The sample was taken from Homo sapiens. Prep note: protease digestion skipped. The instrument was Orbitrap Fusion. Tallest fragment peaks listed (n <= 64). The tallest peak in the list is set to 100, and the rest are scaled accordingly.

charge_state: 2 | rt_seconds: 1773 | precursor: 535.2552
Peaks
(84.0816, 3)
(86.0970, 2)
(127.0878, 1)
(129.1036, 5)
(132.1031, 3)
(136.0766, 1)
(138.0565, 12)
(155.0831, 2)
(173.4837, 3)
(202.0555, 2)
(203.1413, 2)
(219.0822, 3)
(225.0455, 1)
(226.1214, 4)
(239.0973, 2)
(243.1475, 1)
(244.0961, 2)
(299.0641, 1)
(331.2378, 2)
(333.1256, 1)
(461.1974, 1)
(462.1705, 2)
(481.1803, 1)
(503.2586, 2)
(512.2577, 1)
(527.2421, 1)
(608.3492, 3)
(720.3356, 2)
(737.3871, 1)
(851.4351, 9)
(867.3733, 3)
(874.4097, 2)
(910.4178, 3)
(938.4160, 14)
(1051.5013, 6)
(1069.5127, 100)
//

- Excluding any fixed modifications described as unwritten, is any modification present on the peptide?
  Yes; oxidation on M2.

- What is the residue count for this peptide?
  Residues: 9.

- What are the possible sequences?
  AM(ox)NEYNKAL
Confidence: almost certain

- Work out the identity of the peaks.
  132.1031 is y1 | 203.1413 is y2 | 331.2378 is y3 | 608.3492 is y5 | 737.3871 is y6 | 851.4351 is y7 | 219.0822 is b2 | 333.1256 is b3 | 462.1705 is b4 | 867.3733 is b7 | 938.4160 is b8 | 155.0831 is b2-CH4SO | 874.4097 is b8-CH4SO | 461.1974 is b8-NH3^2 | 910.4178 is a8 | 503.2586 is precursor-CH4SO^2 | 1069.5127 is precursor | 84.0816 is imm(K-NH3) | 86.0970 is imm(L/I) | 136.0766 is imm(Y)

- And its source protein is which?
  Tetratricopeptide repeat protein 14 (TTC14, Q96N46), residues 326 to 334.

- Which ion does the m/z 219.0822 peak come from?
  Ion b2 is the peak at m/z 219.0822: the first 2 residues (AM), charge 1+.

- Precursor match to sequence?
  The calculated value is m/z 535.2528, and the resulting error is +4.5 ppm.